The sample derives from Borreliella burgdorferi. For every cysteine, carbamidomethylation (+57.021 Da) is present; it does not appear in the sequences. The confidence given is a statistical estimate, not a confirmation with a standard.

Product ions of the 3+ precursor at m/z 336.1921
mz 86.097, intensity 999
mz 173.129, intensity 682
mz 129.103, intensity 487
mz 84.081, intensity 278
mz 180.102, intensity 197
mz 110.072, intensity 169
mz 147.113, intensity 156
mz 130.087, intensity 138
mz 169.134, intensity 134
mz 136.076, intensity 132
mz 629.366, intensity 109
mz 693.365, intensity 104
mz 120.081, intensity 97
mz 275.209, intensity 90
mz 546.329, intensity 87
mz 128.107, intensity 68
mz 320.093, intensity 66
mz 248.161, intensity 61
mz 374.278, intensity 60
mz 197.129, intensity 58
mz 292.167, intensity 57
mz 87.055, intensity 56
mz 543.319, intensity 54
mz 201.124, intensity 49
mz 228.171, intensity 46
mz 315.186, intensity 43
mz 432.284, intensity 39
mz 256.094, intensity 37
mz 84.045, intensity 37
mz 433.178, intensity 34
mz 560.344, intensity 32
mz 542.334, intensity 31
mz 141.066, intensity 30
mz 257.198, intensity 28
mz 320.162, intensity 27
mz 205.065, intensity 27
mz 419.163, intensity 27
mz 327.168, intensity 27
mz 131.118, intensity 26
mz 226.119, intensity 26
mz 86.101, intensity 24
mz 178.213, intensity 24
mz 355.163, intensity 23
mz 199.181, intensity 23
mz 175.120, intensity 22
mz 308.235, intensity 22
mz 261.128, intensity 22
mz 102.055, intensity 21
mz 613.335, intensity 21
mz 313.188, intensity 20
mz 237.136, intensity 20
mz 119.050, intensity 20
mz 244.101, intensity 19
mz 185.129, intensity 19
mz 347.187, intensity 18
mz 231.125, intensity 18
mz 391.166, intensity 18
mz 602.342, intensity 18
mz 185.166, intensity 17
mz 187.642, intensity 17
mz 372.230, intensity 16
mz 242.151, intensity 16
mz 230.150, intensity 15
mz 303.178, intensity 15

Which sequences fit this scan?
SIIM[+15.9949]GDVKK
How sure: almost certain

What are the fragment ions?
86.097  imm. L/I
173.129  a(2)
129.103  y(1)-H2O
84.081  imm. K-NH3
147.113  y(1)
130.087  y(1)-NH3
629.366  y(6)-CH4SO
693.365  y(6)
275.209  y(2)
546.329  y(5)
320.093  M[+15.9949]GD internal
374.278  y(3)
201.124  b(2)
228.171  VK internal
315.186  y(6)-CH4SO^2+
433.178  IM[+15.9949]GD internal
257.198  y(2)-H2O
205.065  M[+15.9949]G internal
419.163  M[+15.9949]GDV internal
261.128  IM[+15.9949] internal
347.187  y(6)^2+
187.642  y(3)^2+

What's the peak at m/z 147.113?
m/z 147.113 represents y(1), namely the last residue (K), charge 1+.

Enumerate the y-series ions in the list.
y1, y2, y3, y5 and y6.

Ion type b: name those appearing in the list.
b2.